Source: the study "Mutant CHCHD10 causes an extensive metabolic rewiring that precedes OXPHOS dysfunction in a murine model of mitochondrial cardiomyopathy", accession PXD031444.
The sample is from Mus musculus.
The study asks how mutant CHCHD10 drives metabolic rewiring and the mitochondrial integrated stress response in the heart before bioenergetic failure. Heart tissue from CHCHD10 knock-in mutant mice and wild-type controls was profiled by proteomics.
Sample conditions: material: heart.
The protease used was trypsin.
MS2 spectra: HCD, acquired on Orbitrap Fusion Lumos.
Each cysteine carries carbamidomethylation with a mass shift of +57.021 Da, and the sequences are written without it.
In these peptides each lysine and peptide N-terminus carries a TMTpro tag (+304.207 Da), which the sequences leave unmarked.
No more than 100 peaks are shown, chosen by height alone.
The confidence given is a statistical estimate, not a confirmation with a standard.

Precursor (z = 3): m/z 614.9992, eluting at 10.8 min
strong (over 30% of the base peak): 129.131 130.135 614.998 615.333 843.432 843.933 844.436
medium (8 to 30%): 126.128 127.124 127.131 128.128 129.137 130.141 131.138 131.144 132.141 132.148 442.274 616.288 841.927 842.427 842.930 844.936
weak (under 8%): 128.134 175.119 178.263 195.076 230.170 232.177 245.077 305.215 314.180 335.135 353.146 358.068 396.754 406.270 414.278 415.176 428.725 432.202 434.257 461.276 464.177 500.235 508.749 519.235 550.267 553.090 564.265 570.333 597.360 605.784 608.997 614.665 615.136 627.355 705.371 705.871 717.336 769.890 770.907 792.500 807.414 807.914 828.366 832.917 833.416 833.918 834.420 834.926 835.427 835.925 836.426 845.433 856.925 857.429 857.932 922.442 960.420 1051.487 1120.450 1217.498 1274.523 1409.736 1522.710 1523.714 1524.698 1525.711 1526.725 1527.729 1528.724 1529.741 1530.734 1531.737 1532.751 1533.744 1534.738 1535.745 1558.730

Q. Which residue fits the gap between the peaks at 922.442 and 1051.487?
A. The gap equals 129.045 and corresponds to glutamate (E), which has a residue mass of 129.043.

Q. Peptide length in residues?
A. Residue count: 12.

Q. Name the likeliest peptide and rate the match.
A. EGSGTGEEGKQR (0.99)

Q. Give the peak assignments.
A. 614.998 precursor+++, 615.333 precursor+++ 13C, 130.135 tag reporter, 129.131 tag reporter, 129.137 tag reporter, 130.141 tag reporter, 131.138 tag reporter, 131.144 tag reporter, 132.141 tag reporter, 127.124 tag reporter, 132.148 tag reporter, 127.131 tag reporter, 128.128 tag reporter, 126.128 tag reporter, 175.119 y1, 705.371 y11++, 396.754 y4++, 305.215 intact tag, 461.276 y5++, 434.257 b1, 922.442 b7, 705.871 y11++ 13C, 128.134 tag reporter, 608.997 precursor-H2O+++, 792.500 y4, 1409.736 y11, 770.907 b10++, 1051.487 b8
Looks chimeric with: HQGPCDQTPSPCR (3+, m/z 615.29): 432.202 y3, 519.235 y4, 570.333 b2, 616.288 y5, 627.355 b3, 717.336 y6, 960.420 y8, 1120.450 y9, 1217.498 y10, 1274.523 y11